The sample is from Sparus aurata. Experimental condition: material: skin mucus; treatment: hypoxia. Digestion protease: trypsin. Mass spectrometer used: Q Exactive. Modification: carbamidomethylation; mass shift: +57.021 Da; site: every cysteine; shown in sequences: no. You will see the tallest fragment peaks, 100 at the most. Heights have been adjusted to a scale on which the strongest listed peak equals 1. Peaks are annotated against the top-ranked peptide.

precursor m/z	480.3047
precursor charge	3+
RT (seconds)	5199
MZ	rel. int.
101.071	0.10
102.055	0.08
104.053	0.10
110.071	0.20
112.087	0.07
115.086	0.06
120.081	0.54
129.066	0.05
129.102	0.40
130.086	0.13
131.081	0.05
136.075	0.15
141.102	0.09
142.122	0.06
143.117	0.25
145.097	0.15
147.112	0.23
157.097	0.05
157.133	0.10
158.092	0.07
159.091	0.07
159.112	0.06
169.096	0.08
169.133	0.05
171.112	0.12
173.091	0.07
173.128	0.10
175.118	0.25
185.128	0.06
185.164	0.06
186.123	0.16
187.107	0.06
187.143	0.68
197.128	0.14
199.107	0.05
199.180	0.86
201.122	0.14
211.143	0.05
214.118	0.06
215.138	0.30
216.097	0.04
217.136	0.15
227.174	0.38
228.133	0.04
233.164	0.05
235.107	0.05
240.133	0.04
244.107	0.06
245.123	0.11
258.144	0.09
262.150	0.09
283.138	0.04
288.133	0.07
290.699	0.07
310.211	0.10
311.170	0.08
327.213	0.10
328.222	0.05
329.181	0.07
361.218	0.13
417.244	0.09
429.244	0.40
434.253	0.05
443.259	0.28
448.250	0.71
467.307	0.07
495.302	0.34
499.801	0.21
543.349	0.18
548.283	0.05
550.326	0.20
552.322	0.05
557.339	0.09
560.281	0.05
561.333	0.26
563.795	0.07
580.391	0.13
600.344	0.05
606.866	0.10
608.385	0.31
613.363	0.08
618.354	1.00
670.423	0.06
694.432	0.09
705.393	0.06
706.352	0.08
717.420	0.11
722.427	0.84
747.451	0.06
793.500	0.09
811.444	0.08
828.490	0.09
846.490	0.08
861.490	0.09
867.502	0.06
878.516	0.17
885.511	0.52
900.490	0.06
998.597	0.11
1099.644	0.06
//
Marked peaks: y1-18 (129.102), y1-17 (130.086), y1 (147.112), a2 (199.180), y2-17 (201.122), int. GGT (216.097), b2 (227.174), int. IGG (228.133), int. PNA (283.138), int. LIT-18 (310.211), int. LIT (328.222), int. TIGG (329.181), y4 (429.244), y9-18^2 (434.253), y9^2 (443.259), y10^2 (499.801), y11^2 (550.326), y5 (557.339), y12^2 (606.866), y6 (670.423), y8 (828.490), y9-18 (867.502), y9 (885.511), y10 (998.597), y11 (1099.644)
Match: LLITIGGTIKPNAK [very high, 99%]
Molecular formula: C66H119N17O18; Calculated monoisotopic mass: 1437.8919 Da; Error: +0.3 ppm; Explained intensity: 30%; Backbone bonds with an ion: 9 of 13; Precursor neutral mass: 1437.892 Da; Residues the ladder does not order: G7-T8, P11-A13